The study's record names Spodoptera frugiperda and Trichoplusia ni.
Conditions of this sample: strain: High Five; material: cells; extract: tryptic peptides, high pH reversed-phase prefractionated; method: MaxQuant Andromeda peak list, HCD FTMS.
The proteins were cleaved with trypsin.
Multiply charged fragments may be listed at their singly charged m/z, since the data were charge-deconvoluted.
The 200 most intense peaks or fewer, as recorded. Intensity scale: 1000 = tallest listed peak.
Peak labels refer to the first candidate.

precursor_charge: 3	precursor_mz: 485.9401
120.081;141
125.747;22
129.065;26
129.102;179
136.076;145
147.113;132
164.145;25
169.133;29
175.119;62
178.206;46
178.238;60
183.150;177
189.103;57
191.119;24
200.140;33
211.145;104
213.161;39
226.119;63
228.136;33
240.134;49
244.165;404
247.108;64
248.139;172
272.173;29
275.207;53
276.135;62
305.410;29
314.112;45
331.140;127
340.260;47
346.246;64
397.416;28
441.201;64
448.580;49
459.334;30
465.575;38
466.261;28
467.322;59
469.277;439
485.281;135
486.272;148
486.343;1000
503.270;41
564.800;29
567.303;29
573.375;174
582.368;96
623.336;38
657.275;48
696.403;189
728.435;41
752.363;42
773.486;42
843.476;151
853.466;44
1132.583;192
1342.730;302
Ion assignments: 147.11 = y1 +K; 275.21 = y2 +K; 346.25 = y3 +A; 459.33 = y4 +L; 573.38 = y5 +N; 773.49 = y7 +SI; 1132.58 = y10 +DDE; 623.34 = y11²⁺ +I; 1342.73 = y12 +P; 211.15 = b2 +IP; 129.10 = y1-H2O; 183.15 = a2; 441.20 = int. PIDD; 657.28 = int. PIDDES
Potential peptides:
  IPIDDESINLAKK, near certain
PTMs: none
Elemental formula: C64H110N16O22
Theoretical neutral mass: 1454.7981 Da
Explained intensity: 27%
Cleavages seen: 9 of 12
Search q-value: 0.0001